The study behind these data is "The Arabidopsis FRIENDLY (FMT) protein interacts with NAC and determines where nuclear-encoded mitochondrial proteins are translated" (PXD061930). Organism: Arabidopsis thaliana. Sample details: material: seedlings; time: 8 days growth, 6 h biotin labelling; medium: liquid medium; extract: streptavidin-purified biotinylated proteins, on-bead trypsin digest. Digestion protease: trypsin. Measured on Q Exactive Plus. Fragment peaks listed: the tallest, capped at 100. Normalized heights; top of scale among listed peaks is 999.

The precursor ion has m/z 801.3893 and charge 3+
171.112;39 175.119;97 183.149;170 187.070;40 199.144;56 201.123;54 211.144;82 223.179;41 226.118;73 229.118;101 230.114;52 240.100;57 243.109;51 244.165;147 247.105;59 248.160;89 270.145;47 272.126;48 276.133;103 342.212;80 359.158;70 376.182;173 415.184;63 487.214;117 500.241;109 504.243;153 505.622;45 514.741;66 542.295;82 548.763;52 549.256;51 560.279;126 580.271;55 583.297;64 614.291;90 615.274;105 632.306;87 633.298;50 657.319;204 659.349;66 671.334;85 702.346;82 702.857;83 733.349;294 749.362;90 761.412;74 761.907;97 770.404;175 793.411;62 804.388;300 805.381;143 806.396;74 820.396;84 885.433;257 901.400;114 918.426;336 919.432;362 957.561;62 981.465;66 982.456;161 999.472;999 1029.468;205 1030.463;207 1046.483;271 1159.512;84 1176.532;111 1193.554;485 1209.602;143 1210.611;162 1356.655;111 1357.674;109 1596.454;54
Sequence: KNVEADIDNPLFQNATQQNDK
Confidence in the match: 0.99
Next best: none found
Mods: none; Precursor mass error: -2.0 ppm; Intensity explained: 76%
Peak labels:
PL-CO internal 183.149
AD internal 187.070
VE-CO internal 201.123
PL internal 211.144
b2-NH3 226.118
VE internal 229.118
TQ internal 230.114
QN internal 243.109
FQ internal 276.133
b3 342.212
y3-NH3 359.158
y3 376.182
VEAD internal 415.184
y4-NH3 487.214
b9++ 500.241
y4 504.243
y9-H2O++ 514.741
b5 542.295
b10++ 548.763
y5-H2O 614.291
y5-NH3 615.274
y5 632.306
b6 657.319
y12++ 702.346
y6 733.349
b7 770.404
y7 804.388
b8 885.433
y8-NH3 901.400
y8 918.426
y8 iso1 919.432
b9-H2O 981.465
b9-NH3 982.456
b9 999.472
y9-NH3 1029.468
y9-NH3 iso1 1030.463
y9 1046.483
y10-NH3 1176.532
y10 1193.554
b11 1209.602
b11 iso1 1210.611
b12 1356.655